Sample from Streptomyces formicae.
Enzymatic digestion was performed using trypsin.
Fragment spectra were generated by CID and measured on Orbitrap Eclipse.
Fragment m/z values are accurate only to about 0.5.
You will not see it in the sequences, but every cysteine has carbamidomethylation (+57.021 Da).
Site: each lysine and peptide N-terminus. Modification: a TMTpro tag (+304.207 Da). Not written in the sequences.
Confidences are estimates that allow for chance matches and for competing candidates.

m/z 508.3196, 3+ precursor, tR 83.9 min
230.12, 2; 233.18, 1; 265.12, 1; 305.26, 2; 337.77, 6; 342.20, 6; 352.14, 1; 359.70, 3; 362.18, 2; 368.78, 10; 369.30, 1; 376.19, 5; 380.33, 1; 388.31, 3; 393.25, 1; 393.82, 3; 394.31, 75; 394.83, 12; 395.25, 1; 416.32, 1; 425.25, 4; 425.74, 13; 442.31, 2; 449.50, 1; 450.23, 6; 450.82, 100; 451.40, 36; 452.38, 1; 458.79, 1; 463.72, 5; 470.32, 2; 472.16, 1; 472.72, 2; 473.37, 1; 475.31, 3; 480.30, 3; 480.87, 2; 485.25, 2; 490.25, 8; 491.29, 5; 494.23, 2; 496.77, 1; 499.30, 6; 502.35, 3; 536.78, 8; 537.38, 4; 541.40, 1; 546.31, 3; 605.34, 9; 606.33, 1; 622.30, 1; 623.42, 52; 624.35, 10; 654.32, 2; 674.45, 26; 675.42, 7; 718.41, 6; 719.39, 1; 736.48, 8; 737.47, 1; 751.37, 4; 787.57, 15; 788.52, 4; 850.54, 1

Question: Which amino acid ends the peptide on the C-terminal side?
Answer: That is lysine (K).

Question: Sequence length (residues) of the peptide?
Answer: 9 residues.

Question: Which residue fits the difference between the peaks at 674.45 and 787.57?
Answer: The gap is 113.12, which matches leucine or isoleucine (L/I), residue mass 113.08.

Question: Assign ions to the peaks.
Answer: 337.77 [b4^2], 368.78 [y4^2], 394.31 [b5^2], 425.74 [y5^2], 450.82 [b6^2], 451.40 [y1], 452.38 [y1 isotope], 475.31 [b2], 546.31 [b3], 605.34 [y3-18], 606.33 [y3-18 isotope], 623.42 [y3], 624.35 [y3 isotope], 674.45 [b4], 675.42 [b4 isotope], 736.48 [y4], 737.47 [y4 isotope], 787.57 [b5], 788.52 [b5 isotope]

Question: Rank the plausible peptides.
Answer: GIAQILDGK (confidence 0.99)

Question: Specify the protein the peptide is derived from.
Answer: Nucleoside ABC transporter, periplasmic nucleoside-binding protein (KY5_1470, A0A291Q4M9), residues 280 to 288.

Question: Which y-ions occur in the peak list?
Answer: y1, y3, y4 and y5.

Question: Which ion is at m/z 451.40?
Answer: At m/z 451.40 the ion is y1, which denotes the last residue (K), charge 1+.